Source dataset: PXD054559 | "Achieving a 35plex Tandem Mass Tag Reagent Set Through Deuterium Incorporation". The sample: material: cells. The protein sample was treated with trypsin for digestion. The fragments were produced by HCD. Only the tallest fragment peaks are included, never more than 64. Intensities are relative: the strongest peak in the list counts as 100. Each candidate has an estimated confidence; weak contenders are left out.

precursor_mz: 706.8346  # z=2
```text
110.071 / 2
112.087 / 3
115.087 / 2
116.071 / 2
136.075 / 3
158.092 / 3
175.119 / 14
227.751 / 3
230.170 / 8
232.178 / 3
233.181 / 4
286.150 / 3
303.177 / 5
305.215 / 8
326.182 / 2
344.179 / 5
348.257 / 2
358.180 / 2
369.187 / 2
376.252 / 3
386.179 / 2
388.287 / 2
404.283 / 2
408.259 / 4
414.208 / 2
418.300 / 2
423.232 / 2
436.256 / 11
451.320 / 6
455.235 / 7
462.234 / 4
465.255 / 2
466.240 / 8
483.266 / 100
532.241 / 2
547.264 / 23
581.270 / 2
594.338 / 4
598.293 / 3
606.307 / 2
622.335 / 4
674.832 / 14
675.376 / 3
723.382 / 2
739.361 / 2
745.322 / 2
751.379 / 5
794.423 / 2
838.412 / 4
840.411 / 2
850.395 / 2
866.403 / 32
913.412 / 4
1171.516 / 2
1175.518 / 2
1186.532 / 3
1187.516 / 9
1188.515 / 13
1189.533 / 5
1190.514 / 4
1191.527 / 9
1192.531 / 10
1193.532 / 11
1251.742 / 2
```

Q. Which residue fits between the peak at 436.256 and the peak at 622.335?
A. The match is tryptophan (W): gap 186.079, residue mass 186.079.

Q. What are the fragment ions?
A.
| m/z | ion |
|---|---|
| 175.119 | y1 +R |
| 303.177 | y3 +GA |
| 547.264 | y5 +PM(ox) |
| 436.256 | b1 +(tmtpro)-M |
| 622.335 | b2 +W |
| 751.379 | b3 +E |
| 866.403 | b4 +D |
| 158.092 | y1-NH3 |
| 286.150 | y3-NH3 |
| 483.266 | y5-CH4SO |
| 598.293 | y6-CH4SO |
| 913.412 | y8-CH4SO |
| 408.259 | a1 |
| 594.338 | a2 |
| 723.382 | a3 |
| 838.412 | a4 |
| 674.832 | prec-CH4SO²⁺ |
| 112.087 | imm R-NH3 |
| 305.215 | cleaved tag |

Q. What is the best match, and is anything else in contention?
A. (tmtpro)-MWEDPM(ox)GAR
Reliability: 99%

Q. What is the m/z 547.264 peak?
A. The ion y5 gives the peak at m/z 547.264; it corresponds to the last 5 residues (PMGAR), charge 1+.

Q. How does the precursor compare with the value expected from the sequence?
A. Since the calculated m/z is 706.8347, the error works out to -0.2 ppm.